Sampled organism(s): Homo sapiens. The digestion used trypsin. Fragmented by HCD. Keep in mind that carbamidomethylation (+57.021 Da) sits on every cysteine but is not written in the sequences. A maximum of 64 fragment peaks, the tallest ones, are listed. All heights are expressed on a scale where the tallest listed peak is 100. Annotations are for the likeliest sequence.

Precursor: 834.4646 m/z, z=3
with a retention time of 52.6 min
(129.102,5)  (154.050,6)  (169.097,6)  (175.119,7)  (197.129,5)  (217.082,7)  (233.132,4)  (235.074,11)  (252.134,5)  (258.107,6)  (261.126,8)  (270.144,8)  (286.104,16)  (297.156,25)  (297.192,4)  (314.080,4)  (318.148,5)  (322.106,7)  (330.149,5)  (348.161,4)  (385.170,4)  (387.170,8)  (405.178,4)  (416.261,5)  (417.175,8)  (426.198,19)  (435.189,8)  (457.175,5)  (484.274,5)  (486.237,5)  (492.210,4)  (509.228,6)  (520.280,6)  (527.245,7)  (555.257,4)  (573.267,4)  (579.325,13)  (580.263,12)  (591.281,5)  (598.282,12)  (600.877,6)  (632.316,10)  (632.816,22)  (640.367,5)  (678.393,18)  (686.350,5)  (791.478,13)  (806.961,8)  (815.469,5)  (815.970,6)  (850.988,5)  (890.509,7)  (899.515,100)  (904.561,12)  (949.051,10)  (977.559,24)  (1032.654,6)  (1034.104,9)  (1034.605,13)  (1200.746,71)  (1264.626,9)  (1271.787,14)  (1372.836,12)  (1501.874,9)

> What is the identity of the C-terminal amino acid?
R = arginine.

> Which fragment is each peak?
| m/z | ion |
|---|---|
| 169.10 | internal-PA |
| 175.12 | y1 |
| 197.13 | internal-VP |
| 233.13 | internal-M(ox)L-CO |
| 235.07 | internal-SM(ox) |
| 258.11 | internal-QE |
| 261.13 | internal-M(ox)L |
| 270.14 | b3-H2O |
| 297.16 | internal-PAQ |
| 297.19 | internal-PAK |
| 318.15 | internal-M(ox)LG |
| 322.11 | internal-SSM(ox) |
| 330.15 | internal-SM(ox)L-H2O |
| 348.16 | internal-SM(ox)L |
| 405.18 | internal-SM(ox)LG |
| 416.26 | y3 |
| 426.20 | internal-PAQE |
| 435.19 | b4 |
| 484.27 | b5-CH4SO |
| 527.25 | internal-PAQET |
| 579.33 | y4 |
| 598.28 | internal-PAQETA |
| 600.88 | y10++ |
| 640.37 | b7-CH4SO |
| 678.39 | y5 |
| 686.35 | b7-H2O |
| 791.48 | y6 |
| 806.96 | y14-NH3++ |
| 815.47 | y14++ |
| 815.97 | y14++ isotope |
| 850.99 | y15++ |
| 890.51 | y16-H2O++ |
| 899.52 | y16++ |
| 904.56 | y7 |
| 949.05 | y17++ |
| 977.56 | y18++ |
| 1032.65 | y8 |
| 1034.10 | y19++ |
| 1034.61 | y19++ isotope |
| 1200.75 | y10 |
| 1271.79 | y11 |
| 1372.84 | y12 |
| 1501.87 | y13 |

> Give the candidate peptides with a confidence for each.
LSSM(ox)LGVPAQETAPAKLIVYLQR - 99%

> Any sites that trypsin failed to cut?
The missed-cleavage count is 1, with no cut after K16.

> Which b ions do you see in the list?
b4.

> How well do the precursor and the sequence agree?
The expected m/z is 834.4647, making the error -0.1 ppm.

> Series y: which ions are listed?
y1, y3, y4, y5, y6, y7, y8, y10, y11, y12, y13, y14, y15, y16, y17, y18 and y19.